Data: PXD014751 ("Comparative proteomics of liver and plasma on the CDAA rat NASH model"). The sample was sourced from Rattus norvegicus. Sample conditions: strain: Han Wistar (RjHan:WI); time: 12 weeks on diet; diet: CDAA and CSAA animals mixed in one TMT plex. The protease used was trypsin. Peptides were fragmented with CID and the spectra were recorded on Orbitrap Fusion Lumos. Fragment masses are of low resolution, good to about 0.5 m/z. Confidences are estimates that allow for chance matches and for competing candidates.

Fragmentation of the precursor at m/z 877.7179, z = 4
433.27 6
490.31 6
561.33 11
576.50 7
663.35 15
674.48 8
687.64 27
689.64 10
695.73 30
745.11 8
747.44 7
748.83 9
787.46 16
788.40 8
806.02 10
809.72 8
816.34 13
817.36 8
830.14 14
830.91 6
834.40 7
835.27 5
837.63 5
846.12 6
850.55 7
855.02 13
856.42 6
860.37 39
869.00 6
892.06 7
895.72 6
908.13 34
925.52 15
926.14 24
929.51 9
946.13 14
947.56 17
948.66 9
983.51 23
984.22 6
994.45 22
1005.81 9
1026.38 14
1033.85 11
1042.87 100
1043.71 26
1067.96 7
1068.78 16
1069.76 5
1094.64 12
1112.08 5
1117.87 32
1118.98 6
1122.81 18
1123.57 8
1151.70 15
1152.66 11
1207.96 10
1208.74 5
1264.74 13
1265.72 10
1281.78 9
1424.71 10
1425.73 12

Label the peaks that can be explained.
m/z 433.27: y2
m/z 561.33: y3
m/z 674.48: y4
m/z 787.46: y5
m/z 687.64: y8(2+)
m/z 745.11: y9(2+)
m/z 809.72: y10(2+)
m/z 860.37: y11(2+)
m/z 925.52: y12(2+)
m/z 994.45: y13(2+)
m/z 663.35: y13(3+)
m/z 1042.87: y14(2+)
m/z 695.73: y14(3+)
m/z 1122.81: y15(2+)
m/z 748.83: y15(3+)
m/z 1207.96: y17(2+)
m/z 490.31: b2
m/z 747.44: b4
m/z 834.40: b5
m/z 947.56: b6
m/z 1094.64: b7
m/z 1151.70: b8
m/z 1264.74: b9
m/z 1424.71: b10
m/z 830.14: b12(2+)
m/z 895.72: b13(2+)
m/z 946.13: b14(2+)
m/z 1067.96: b16(2+)
m/z 908.13: b19(3+)
m/z 983.51: b21(3+)
m/z 929.51: b6-H2O
m/z 788.40: y5 iso1
m/z 948.66: b6 iso1
m/z 1152.66: b8 iso1
m/z 1265.72: b9 iso1

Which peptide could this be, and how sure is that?
[TMT6plex]-FIQESIFGLC[Carbamidomethyl]PHMTEDNK[TMT6plex]DLIQGK[TMT6plex] (confidence 0.99)

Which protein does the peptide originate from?
Protein disulfide-isomerase A3 (Pdia3, P11598), residues 235 to 258.

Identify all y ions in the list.
y2, y3, y4, y5, y8, y9, y10, y11, y12, y13, y14, y15 and y17.

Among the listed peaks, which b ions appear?
b2, b4, b5, b6, b7, b8, b9, b10, b12, b13, b14, b16, b19 and b21.

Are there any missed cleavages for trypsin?
1: after K18.